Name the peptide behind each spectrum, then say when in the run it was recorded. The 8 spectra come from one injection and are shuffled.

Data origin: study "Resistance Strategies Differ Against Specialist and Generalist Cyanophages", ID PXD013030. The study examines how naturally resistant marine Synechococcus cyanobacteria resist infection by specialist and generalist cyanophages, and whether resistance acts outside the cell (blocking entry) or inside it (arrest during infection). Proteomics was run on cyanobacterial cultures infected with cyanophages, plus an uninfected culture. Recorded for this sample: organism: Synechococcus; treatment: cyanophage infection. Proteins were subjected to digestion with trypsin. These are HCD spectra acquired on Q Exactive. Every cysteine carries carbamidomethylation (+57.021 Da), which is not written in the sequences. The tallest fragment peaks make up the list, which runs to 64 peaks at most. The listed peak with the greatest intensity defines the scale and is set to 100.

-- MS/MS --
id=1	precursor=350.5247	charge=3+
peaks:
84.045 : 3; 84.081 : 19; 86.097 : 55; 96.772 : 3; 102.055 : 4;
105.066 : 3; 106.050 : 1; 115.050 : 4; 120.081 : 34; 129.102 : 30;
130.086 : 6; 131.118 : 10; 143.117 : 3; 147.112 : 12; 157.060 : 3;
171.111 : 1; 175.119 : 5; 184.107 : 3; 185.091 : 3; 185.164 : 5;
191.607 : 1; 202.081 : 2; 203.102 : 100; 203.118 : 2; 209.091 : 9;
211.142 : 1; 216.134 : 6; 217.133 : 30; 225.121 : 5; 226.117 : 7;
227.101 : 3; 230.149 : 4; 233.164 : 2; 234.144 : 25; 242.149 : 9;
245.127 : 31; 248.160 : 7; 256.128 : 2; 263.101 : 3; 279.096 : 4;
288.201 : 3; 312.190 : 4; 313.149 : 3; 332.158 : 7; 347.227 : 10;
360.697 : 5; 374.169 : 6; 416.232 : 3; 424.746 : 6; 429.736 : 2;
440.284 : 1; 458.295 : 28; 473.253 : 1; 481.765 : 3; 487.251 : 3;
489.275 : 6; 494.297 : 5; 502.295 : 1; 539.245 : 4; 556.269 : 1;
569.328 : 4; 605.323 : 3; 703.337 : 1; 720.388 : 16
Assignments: 86.10 [imm(L/I)]; 120.08 [imm(F)]; 129.10 [y1-H2O]; 234.14 [y2]; 84.08 [imm(K-NH3)]; 720.39 [y6]; 147.11 [y1]; 347.23 [y3]; 374.17 [int(PEF)]; 130.09 [y1-NH3]; 424.75 [y7 2+]; 216.13 [y2-H2O]; 360.70 [y6 2+]; 494.30 [y4]; 539.25 [b5-NH3]; 102.06 [imm(E)]; 84.05 [imm(E-H2O)]; 313.15 [b3-NH3]; 416.23 [y7-NH3 2+]; 481.77 [y8 2+]; 487.25 [int(PEFI)]; 605.32 [y5-H2O]; 202.08 [b2]; 556.27 [b5]; 473.25 [y8-NH3 2+]; 703.34 [b6]
Proposed sequence: SNKPEFISK, probability 0.99
RT: 67.2 min

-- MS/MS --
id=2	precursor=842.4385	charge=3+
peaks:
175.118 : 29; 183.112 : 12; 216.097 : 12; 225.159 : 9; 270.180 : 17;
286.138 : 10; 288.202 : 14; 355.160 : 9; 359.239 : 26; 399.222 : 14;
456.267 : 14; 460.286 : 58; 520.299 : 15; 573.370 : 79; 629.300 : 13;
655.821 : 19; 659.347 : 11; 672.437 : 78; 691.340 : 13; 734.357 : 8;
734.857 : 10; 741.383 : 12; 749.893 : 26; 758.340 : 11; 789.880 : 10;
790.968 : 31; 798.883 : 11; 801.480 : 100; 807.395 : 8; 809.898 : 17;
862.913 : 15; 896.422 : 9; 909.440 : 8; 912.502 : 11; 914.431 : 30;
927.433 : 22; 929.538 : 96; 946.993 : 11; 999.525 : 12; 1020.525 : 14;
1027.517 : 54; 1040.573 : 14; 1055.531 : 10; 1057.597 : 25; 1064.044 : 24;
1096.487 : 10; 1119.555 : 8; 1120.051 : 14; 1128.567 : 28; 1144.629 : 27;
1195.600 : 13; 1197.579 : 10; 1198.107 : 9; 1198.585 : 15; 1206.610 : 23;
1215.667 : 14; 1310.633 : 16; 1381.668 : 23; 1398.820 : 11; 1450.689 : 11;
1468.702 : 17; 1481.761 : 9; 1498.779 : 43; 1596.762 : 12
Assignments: 801.48 [y7]; 929.54 [y8]; 573.37 [y5]; 672.44 [y6]; 460.29 [y4]; 1027.52 [b10]; 1498.78 [y14]; 914.43 [b9]; 175.12 [y1]; 1128.57 [y21 2+]; 1144.63 [y10]; 359.24 [y3]; 749.89 [y14 2+]; 1057.60 [y9]; 1064.04 [y20 2+]; 1381.67 [b14]; 1206.61 [y23 2+]; 927.43 [b18 2+]; 655.82 [b13 2+]; 1468.70 [b15]; 270.18 [b3]; 1310.63 [b13]; 862.91 [b17 2+]; 520.30 [y9-H2O 2+]; 399.22 [b4]; 1215.67 [y11]; 1120.05 [y21-NH3 2+]; 1040.57 [y9-NH3]; 1020.53 [y19 2+]; 456.27 [y8-H2O 2+]; 288.20 [y2]; 691.34 [b14 2+]; 1195.60 [b12]; 216.10 [int(SQ)]; 1596.76 [b16]; 999.53 [a10]; 741.38 [y14-NH3 2+]; 798.88 [b16 2+]; 1450.69 [b15-H2O]; 946.99 [y18 2+]; 286.14 [int(GVE)]; 789.88 [b16-H2O 2+]; 1055.53 [y20-NH3 2+]; 734.86 [b15 2+]; 1481.76 [y14-NH3]; 355.16 [int(PADA)]; 896.42 [b9-H2O]; 1119.56 [b22 2+]
Proposed sequence: IGVESFGSHLPADASQQEVLTAIR, probability 0.99
RT: 188.5 min

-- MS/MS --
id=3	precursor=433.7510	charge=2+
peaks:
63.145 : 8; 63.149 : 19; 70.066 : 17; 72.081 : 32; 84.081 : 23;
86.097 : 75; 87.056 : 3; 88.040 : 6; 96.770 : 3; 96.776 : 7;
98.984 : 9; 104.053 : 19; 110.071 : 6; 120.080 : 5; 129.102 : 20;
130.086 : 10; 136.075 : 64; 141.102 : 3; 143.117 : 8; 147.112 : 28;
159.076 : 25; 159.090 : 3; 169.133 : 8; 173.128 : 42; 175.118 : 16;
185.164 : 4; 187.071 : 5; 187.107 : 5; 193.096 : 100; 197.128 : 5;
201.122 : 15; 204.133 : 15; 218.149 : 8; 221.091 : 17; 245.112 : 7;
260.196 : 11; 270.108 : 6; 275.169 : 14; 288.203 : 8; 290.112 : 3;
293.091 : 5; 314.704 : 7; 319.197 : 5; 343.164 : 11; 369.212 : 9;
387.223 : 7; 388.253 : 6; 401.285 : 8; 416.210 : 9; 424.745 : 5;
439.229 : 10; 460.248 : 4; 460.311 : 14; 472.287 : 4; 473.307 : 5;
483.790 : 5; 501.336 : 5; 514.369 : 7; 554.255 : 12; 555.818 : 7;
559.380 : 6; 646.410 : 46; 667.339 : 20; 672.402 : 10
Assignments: 193.10 [a2]; 86.10 [imm(L/I)]; 136.08 [imm(Y)]; 646.41 [y6]; 173.13 [int(SI-CO)]; 72.08 [imm(V)]; 147.11 [y1]; 84.08 [imm(K-NH3)]; 129.10 [y1-H2O]; 221.09 [b2]; 201.12 [int(SI)]; 460.31 [y4]; 260.20 [y2]; 130.09 [y1-NH3]; 387.22 [int(SVSI)]; 314.70 [y6-H2O 2+]; 559.38 [y5]; 187.11 [int(SV)]; 424.75 [prec-H2O 2+]; 290.11 [b3-H2O]
Proposed sequence: GYSVSILK, probability 0.99
RT: 129.8 min

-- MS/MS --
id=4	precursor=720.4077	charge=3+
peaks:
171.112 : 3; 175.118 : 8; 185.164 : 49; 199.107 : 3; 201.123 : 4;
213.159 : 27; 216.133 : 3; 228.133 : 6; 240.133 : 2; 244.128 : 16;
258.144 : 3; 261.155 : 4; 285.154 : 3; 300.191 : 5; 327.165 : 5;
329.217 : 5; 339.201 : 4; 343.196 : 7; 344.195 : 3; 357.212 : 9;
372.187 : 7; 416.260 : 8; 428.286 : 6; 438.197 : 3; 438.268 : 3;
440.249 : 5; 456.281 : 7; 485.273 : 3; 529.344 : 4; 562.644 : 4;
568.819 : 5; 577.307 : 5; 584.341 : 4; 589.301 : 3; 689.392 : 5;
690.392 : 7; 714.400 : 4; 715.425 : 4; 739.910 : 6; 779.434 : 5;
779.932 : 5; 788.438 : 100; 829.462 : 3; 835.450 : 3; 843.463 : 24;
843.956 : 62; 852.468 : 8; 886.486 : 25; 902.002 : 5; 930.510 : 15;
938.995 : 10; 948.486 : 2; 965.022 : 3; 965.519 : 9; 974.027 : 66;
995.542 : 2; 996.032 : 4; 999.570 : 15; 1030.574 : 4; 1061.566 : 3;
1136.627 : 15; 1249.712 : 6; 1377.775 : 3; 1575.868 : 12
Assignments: 788.44 [y15 2+]; 974.03 [y19 2+]; 843.96 [y16-NH3 2+]; 185.16 [a2]; 213.16 [b2]; 886.49 [y8]; 843.46 [y16-H2O 2+]; 244.13 [int(SGV)]; 1136.63 [y10]; 999.57 [y9]; 930.51 [y18 2+]; 1575.87 [y15]; 357.21 [b4]; 965.52 [y19-NH3 2+]; 175.12 [y1]; 852.47 [y16 2+]; 416.26 [y4]; 372.19 [int(SGVQ)]; 456.28 [b5]; 343.20 [int(TGAL)]; 1249.71 [y11]; 428.29 [a5]; 739.91 [y14 2+]; 228.13 [int(VQ)]; 779.93 [y15-NH3 2+]; 689.39 [y13 2+]; 779.43 [y15-H2O 2+]; 327.17 [int(QPT)]; 300.19 [b3]; 329.22 [a4]; 902.00 [y17 2+]; 440.25 [int(PTGAL)]; 568.82 [y10 2+]; 577.31 [int(PTGALH)]; 529.34 [y5]; 339.20 [b4-H2O]; 1030.57 [y20 2+]; 714.40 [prec-H2O 3+]; 201.12 [int(LS)]; 715.43 [y6]; 584.34 [b6]; 1377.78 [y13]; 171.11 [int(LG)]; 829.46 [y7]; 199.11 [int(PT)]; 965.02 [y19-H2O 2+]; 258.14 [int(LSG)]; 438.27 [b5-H2O]; 285.15 [int(GVQ)]; 240.13 [int(LSG-H2O)]
Proposed sequence: VLSGVQPTGALHLGNWLGAIR, probability 0.99
RT: 214.3 min

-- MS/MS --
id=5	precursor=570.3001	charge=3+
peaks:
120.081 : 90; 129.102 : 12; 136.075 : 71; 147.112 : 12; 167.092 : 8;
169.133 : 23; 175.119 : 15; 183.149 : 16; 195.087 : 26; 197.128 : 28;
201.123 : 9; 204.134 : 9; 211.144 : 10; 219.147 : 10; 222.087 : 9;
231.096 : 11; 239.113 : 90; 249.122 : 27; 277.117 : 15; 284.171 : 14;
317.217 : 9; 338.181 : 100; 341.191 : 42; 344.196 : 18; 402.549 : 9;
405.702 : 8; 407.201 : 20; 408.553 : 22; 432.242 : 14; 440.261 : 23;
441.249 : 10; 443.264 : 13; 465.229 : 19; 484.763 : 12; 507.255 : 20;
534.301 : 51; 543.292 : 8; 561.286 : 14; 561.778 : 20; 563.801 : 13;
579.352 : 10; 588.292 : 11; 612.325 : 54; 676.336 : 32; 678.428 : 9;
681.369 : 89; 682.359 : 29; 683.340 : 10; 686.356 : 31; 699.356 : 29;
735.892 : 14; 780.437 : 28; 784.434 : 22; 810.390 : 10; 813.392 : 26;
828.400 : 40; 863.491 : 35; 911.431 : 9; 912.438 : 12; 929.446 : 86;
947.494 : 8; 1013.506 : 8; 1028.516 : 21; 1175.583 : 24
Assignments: 338.18 [b3]; 120.08 [imm(F)]; 239.11 [b2]; 681.37 [b6]; 929.45 [y8]; 534.30 [b5]; 341.19 [y3]; 828.40 [y7]; 676.34 [b12-NH3 2+]; 686.36 [y12 2+]; 699.36 [y6]; 197.13 [int(VP)]; 780.44 [b7]; 195.09 [int(GH)]; 1175.58 [y10]; 440.26 [y4]; 169.13 [int(VP-CO)]; 1028.52 [y9]; 465.23 [y8 2+]; 344.20 [int(PVF)]; 561.29 [b10-NH3 2+]; 432.24 [b8-H2O 2+]; 284.17 [y2]; 735.89 [y13 2+]; 443.26 [int(VPVF)]; 129.10 [y1-H2O]; 147.11 [y1]; 588.29 [y10 2+]; 231.10 [int(TE)]; 810.39 [y7-H2O]; 441.25 [b8 2+]; 201.12 [int(VT)]; 911.43 [y8-H2O]; 405.70 [y7-H2O 2+]; 167.09 [int(GH-CO)]
Proposed sequence: THVPVFVTEQMVGHK, probability 0.99
RT: 139.8 min

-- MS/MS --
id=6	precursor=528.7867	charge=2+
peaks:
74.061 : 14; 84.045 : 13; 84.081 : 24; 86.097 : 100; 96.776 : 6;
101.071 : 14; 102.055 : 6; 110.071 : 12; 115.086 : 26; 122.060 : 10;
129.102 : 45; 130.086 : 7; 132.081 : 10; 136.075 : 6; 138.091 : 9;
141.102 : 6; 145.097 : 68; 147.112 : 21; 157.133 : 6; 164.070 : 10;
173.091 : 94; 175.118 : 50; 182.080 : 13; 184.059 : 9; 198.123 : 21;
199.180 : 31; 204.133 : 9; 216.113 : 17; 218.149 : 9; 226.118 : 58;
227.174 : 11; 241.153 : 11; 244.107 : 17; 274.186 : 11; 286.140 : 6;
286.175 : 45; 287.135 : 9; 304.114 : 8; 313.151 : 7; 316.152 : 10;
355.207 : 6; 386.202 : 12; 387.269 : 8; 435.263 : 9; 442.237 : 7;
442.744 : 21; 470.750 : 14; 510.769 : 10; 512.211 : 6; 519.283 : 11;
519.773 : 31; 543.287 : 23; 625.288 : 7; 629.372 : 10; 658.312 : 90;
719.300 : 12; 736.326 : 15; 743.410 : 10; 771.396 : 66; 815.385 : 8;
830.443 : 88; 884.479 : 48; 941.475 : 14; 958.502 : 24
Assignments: 86.10 [imm(L/I)]; 173.09 [b2]; 658.31 [y6]; 145.10 [a2]; 771.40 [y7]; 884.48 [y8]; 286.18 [b3]; 129.10 [y1-H2O]; 199.18 [int(LI-CO)]; 84.08 [imm(K-NH3)]; 543.29 [y5]; 442.74 [y8 2+]; 147.11 [y1]; 74.06 [a1]; 110.07 [imm(H)]; 386.20 [y7 2+]; 227.17 [int(LI)]; 218.15 [y2]; 304.11 [int(DTS)]; 130.09 [y1-NH3]; 442.24 [y4]; 355.21 [y3]
Proposed sequence: TALIDTSHAK, probability 0.99
RT: 68.4 min

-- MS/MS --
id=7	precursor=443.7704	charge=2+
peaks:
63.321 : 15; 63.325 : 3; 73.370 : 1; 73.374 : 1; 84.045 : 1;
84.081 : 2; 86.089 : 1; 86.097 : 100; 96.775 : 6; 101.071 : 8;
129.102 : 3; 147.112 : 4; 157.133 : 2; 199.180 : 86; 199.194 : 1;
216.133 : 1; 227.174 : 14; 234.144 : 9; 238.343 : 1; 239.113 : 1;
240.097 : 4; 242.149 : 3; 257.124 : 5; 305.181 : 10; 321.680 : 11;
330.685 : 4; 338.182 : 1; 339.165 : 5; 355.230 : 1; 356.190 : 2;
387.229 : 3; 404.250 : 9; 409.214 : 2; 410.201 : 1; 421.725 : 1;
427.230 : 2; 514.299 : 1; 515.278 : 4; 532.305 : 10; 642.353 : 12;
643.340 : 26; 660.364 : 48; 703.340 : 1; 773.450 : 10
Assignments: 86.10 [imm(L/I)]; 199.18 [a2]; 660.36 [y6]; 643.34 [y6-NH3]; 227.17 [b2]; 642.35 [y6-H2O]; 321.68 [y6-H2O 2+]; 532.31 [y5]; 305.18 [y3]; 773.45 [y7]; 404.25 [y4]; 234.14 [y2]; 101.07 [imm(Q)]; 257.12 [int(QQ)]; 147.11 [y1]; 515.28 [y5-NH3]; 330.69 [y6 2+]; 387.23 [y7 2+]; 242.15 [int(IQ)]; 129.10 [y1-H2O]; 356.19 [int(QQV)]; 427.23 [int(QQVA)]; 84.08 [imm(K-NH3)]; 84.05 [imm(Q-NH3)]; 355.23 [b3]; 514.30 [y5-H2O]; 216.13 [y2-H2O]
Proposed sequence: LIQQVASK, probability 0.99
RT: 64.3 min

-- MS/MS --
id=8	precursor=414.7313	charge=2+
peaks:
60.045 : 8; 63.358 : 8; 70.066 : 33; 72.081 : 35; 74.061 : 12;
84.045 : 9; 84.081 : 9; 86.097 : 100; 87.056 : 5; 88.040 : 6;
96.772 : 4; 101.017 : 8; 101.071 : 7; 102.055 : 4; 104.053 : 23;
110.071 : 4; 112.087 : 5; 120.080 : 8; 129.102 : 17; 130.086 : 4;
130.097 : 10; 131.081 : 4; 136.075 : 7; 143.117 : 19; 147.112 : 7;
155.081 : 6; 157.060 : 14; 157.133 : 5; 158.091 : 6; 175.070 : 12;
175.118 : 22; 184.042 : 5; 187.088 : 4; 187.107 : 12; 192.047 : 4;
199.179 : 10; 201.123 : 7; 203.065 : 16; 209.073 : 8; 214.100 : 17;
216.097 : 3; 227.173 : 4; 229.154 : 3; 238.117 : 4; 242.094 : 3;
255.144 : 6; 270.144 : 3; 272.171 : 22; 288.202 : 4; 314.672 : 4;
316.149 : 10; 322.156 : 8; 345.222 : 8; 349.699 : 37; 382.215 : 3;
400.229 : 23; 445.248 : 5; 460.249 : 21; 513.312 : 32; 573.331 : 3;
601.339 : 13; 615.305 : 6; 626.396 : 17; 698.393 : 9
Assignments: 86.10 [imm(L/I)]; 70.07 [imm(P)]; 513.31 [y4]; 400.23 [y3]; 272.17 [y2]; 175.12 [y1]; 626.40 [y5]; 203.07 [b2]; 175.07 [a2]; 316.15 [b3]; 199.18 [int(LL-CO)]; 84.05 [imm(Q-NH3)]; 60.05 [a1]; 101.07 [imm(Q)]; 158.09 [y1-NH3]; 88.04 [imm(D)]; 255.14 [y2-NH3]; 112.09 [imm(R-NH3)]; 227.17 [int(LL)]; 382.22 [y3-H2O]
Proposed sequence: SDLLQPR, probability 0.99
RT: 88.8 min